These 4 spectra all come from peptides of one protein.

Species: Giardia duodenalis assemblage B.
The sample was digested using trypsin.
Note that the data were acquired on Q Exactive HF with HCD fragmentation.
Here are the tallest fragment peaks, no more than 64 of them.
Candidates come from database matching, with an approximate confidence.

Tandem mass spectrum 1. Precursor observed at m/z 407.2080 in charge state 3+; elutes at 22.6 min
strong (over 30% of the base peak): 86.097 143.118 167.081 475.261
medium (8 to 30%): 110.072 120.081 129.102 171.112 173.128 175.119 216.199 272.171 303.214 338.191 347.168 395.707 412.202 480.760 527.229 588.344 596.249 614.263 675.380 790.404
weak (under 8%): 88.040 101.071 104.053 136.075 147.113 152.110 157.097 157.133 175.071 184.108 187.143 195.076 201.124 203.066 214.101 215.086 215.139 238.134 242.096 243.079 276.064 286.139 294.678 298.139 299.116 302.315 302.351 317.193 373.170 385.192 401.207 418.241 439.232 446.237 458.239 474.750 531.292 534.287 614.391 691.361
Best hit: QMGIDSLGDRK - 99%
Fragment matches:
- 86.097: imm(L/I)
- 475.261: y4
- 143.118: internal GI-CO
- 129.102: y1-H2O
- 790.404: y7
- 527.229: b5-H2O
- 303.214: y2
- 395.707: y7++
- 614.263: b6-H2O
- 480.760: y9++
- 338.191: y6++
- 588.344: y5
- 171.112: internal GI
- 675.380: y6
- 173.128: internal SL-CO
- 412.202: b4-H2O
- 286.139: internal GID
- 101.071: a1
- 201.124: internal SL
- 242.096: b2-H2O
- 294.678: y5++
- 243.079: b2-NH3
- 418.241: y3
- 104.053: imm(M)
- 152.110: y2++
- 238.134: y4++
- 203.066: internal DS
- 88.040: imm(D)
- 147.113: y1
- 175.071: internal DS-CO
- 401.207: prec-H2O+++
- 299.116: b3-H2O
- 373.170: internal GIDS
- 458.239: y4-NH3

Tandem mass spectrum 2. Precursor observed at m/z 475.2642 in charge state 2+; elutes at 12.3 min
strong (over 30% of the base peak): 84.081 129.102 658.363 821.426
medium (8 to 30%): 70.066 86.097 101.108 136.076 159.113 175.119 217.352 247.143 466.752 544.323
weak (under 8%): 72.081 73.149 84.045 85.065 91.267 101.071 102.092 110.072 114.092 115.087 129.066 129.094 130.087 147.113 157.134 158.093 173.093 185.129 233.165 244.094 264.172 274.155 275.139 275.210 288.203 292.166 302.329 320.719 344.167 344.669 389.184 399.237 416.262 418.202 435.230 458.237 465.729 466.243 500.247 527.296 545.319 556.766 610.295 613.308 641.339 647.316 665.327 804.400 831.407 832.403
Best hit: KYNQQLR - 99%
Fragment matches:
- 84.081: imm(K-NH3)
- 821.426: y6
- 658.363: y5
- 466.752: prec-NH3++
- 175.119: y1
- 86.097: imm(L/I)
- 544.323: y4
- 136.076: imm(Y)
- 101.108: a1
- 101.071: imm(Q)
- 288.203: y2
- 416.262: y3
- 292.166: b2
- 275.139: b2-NH3
- 158.093: y1-NH3
- 641.339: y5-NH3
- 804.400: y6-NH3
- 264.172: a2
- 274.155: b2-H2O
- 84.045: imm(Q-NH3)
- 389.184: b3-NH3
- 527.296: y4-NH3
- 399.237: y3-NH3

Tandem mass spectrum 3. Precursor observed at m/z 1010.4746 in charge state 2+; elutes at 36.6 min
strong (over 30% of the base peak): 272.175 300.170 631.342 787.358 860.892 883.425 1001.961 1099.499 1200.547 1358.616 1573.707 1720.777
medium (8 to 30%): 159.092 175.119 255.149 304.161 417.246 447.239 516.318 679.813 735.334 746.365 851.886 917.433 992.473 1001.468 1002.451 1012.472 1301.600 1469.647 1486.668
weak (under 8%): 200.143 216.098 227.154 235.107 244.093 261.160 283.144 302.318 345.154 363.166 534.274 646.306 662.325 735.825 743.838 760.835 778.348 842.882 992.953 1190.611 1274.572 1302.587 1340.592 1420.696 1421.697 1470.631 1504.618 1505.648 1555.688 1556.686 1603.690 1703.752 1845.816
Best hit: WIFSQGTTSEHDDVIER - 99%
Fragment matches:
- 272.175: a2
- 1358.616: y12
- 860.892: y15++
- 300.170: b2
- 1573.707: y14
- 1720.777: y15
- 1200.547: y10
- 787.358: y14++
- 1099.499: y9
- 883.425: y7
- 631.342: y5
- 1001.961: prec-NH3++
- 516.318: y4
- 175.119: y1
- 1001.468: prec-H2O++
- 1301.600: y11
- 417.246: y3
- 735.334: y13-NH3++
- 1012.472: y8
- 746.365: y6
- 851.886: y15-H2O++
- 1486.668: y13
- 447.239: b3
- 1469.647: y13-NH3
- 159.092: imm(W)
- 304.161: y2
- 917.433: y16++
- 679.813: y12++
- 1504.618: b13
- 235.107: internal FS
- 363.166: internal FSQ
- 743.838: y13++
- 1340.592: y12-H2O
- 778.348: y14-H2O++
- 534.274: b4
- 216.098: internal SQ
- 345.154: internal FSQ-H2O
- 1845.816: b16
- 1556.686: y14-NH3
- 662.325: b5
- 1703.752: y15-NH3
- 1603.690: b14
- 1274.572: b11
- 1555.688: y14-H2O
- 261.160: internal IF

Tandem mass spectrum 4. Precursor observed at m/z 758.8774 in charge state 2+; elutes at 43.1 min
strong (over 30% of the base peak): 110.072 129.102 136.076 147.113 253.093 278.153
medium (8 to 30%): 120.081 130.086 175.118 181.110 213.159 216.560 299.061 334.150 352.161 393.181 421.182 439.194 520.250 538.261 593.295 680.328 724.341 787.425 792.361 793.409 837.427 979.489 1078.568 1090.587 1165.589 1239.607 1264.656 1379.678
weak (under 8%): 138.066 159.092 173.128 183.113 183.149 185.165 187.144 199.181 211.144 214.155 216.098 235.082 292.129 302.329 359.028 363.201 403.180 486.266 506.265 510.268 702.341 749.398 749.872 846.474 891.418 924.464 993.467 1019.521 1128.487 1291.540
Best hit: HDVSVWLSSIDMK - 99%
Fragment matches:
- 110.072: imm(H)
- 253.093: b2
- 278.153: y2
- 129.102: y1-H2O
- 147.113: y1
- 352.161: b3
- 334.150: b3-H2O
- 979.489: y8
- 680.328: y6
- 1165.589: y10
- 1264.656: y11
- 1379.678: y12
- 520.250: b5-H2O
- 393.181: y3
- 538.261: b5
- 793.409: y7
- 130.086: y1-NH3
- 439.194: b4
- 724.341: b6
- 421.182: b4-H2O
- 837.427: b7
- 593.295: y5
- 1239.607: b11
- 1078.568: y9
- 506.265: y4
- 749.872: prec-H2O++
- 403.180: internal SSID
- 510.268: a5
- 159.092: imm(W)
- 924.464: b8
- 235.082: b2-H2O
- 993.467: b9-H2O

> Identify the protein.
GTA-1/SAM domain protein (QR46_0135, A0A132P0J8).

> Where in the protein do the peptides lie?
HDVSVWLSSIDMK (21-33), KYNQQLR (34-40), QMGIDSLGDRK (59-69), WIFSQGTTSEHDDVIER (134-150).

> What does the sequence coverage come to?
They cover 48 of 182 residues (26%).